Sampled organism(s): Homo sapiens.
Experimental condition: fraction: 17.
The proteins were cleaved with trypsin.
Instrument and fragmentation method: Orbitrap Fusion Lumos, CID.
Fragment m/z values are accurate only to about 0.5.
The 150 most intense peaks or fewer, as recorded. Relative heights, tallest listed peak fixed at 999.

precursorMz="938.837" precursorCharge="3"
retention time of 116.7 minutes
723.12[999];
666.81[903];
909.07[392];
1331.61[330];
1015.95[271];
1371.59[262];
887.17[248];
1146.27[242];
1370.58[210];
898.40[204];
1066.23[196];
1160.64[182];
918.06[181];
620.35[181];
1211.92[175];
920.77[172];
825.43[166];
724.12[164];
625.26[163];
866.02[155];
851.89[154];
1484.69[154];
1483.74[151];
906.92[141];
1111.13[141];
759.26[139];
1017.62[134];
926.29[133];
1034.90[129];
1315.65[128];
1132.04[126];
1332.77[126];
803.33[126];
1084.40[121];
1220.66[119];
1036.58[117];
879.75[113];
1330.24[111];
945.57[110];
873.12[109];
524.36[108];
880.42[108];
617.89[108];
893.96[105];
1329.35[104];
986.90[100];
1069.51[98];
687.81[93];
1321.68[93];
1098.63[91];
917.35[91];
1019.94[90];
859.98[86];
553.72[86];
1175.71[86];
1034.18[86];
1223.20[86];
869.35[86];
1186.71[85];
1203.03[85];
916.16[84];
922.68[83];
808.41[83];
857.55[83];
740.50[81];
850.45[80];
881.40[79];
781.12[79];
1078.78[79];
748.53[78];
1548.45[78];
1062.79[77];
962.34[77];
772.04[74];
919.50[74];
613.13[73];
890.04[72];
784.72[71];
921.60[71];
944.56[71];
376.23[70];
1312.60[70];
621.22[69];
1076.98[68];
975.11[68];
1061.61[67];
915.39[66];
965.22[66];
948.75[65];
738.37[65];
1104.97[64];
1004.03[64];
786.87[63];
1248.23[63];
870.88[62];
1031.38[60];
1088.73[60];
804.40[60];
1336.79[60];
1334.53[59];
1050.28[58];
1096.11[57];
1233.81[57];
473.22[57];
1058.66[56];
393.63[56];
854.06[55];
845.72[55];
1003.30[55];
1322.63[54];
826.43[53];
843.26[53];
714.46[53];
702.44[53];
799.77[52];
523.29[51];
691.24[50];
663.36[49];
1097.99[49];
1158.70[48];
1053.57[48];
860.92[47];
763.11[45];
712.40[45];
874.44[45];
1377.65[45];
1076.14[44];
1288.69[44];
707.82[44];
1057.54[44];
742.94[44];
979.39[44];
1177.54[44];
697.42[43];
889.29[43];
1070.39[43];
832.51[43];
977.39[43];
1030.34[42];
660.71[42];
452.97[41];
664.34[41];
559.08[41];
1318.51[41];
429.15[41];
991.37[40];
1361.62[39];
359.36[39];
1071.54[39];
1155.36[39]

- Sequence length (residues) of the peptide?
  It contains 17 residues.

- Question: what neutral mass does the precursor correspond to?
  2813.489 Da, i.e. (m/z − 1.00728) × 3.

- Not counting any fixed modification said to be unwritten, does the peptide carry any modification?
  Yes, this peptide carries a TMT 6/10/11-plex tag on the N-terminus, a TMT 6/10/11-plex tag on K13 and a TMT 6/10/11-plex tag on K17.

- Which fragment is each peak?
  [(723.12, "y8^2+"), (666.81, "y7^2+"), (1331.61, "y7"), (1146.27, "y15^2+"), (1370.58, "b9"), (620.35, "y3"), (825.43, "b5"), (625.26, "b3"), (1484.69, "b10 M+1"), (1483.74, "b10"), (1332.77, "y7 M+1"), (524.36, "b2"), (617.89, "y6^2+"), (1069.51, "b7"), (1034.18, "b13^2+"), (808.41, "y16^3+ or b5-NH3"), (376.23, "y1"), (621.22, "y3 M+1"), (738.37, "b4"), (826.43, "b5 M+1"), (523.29, "y2"), (1097.99, "b14^2+"), (1070.39, "b7 M+1")]

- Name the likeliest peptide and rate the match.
    [+229.1629]-YMTISDEWDIPEK[+229.1629]QPFK[+229.1629] [99%]

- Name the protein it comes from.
  Eukaryotic translation initiation factor 3 subunit B (EIF3B, P55884), residues 272 to 288.

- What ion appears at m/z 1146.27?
  The ion observed at m/z 1146.27 is y15^2+. It represents the last 15 residues (TISDEWDIPEKQPFK), charge 2+.

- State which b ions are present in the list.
  b2, b3, b4, b5, b7, b9, b10, b13 and b14.

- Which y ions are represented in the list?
  y1, y2, y3, y6, y7, y8 and y15.